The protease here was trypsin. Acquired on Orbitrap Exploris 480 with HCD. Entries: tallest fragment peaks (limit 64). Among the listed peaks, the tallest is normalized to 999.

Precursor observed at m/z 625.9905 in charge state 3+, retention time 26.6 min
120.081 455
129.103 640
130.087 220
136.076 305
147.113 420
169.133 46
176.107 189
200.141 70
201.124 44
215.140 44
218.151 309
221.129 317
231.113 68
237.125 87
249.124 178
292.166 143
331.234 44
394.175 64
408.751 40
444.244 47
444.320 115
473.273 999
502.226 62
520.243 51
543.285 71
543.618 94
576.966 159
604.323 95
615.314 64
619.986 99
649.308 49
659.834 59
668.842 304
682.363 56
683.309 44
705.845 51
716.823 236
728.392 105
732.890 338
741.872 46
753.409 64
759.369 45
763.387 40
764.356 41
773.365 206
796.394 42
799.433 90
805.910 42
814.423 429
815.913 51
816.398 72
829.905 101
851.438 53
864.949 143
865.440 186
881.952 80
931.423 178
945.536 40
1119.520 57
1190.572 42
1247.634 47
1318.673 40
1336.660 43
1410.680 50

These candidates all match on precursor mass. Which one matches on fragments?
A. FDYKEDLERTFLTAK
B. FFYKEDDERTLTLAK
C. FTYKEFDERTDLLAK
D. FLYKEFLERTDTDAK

Candidate C: FTYKEFDERTDLLAK.

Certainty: very high, 99%
Annotated peaks: imm(F) 120.081, y1-H2O 129.103, y1-NH3 130.087, imm(Y) 136.076, y1 147.113, y2-H2O 200.141, y2-NH3 201.124, y2 218.151, a2 221.129, b2-H2O 231.113, b2 249.124, YK internal 292.166, y3 331.234, b3-H2O 394.175, y7(2+) 408.751, y4 444.320, y8(2+) 473.273, DERT internal 502.226, KEFD internal 520.243, y13(3+) 543.285, y13(3+) M+1 543.618, y14(3+) 576.966, y10(2+) 604.323, precursor-H2O(3+) 619.986, y11-H2O(2+) 659.834, y11(2+) 668.842, b11(2+) 716.823, y12(2+) 732.890, b12-H2O(2+) 764.356, b12(2+) 773.365, y13-NH3(2+) 805.910, y13(2+) 814.423, b6 816.398, b13(2+) 829.905, y14(2+) 864.949, b7 931.423, y8 945.536, y11-H2O 1318.673